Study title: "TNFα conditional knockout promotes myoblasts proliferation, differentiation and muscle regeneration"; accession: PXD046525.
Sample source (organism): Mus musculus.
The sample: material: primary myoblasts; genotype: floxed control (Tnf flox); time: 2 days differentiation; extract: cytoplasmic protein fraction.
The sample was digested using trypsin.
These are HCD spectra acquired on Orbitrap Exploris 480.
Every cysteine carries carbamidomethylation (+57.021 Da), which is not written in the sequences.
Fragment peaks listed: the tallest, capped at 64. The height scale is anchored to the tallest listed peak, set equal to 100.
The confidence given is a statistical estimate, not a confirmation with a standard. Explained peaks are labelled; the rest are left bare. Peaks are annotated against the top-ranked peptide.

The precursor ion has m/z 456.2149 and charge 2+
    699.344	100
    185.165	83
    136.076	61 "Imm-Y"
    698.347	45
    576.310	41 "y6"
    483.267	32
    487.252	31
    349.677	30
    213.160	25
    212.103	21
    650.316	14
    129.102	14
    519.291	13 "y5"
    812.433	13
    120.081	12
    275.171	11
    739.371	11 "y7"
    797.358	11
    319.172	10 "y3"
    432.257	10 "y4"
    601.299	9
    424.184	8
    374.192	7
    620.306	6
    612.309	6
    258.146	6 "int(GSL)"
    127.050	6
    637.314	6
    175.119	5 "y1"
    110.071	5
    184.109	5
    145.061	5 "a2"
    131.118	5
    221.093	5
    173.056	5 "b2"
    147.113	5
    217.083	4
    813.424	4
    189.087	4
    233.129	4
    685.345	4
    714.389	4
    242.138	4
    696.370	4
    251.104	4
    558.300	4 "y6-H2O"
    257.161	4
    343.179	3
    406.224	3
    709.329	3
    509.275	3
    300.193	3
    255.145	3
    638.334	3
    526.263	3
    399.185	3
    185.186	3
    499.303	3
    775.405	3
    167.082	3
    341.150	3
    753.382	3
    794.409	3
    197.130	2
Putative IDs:
#1 GDYGSLSGR: 99%
Modified residues: none
Theoretical neutral mass: 910.4145 Da
Explained intensity: 22%
Backbone bonds with an ion: 6 of 8
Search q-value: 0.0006
Protein match: Cathepsin Z (Ctsz, Q9WUU7)
Position in protein: 193-201
Observed mass: 910.415 Da
Specificity: one end was not made by the enzyme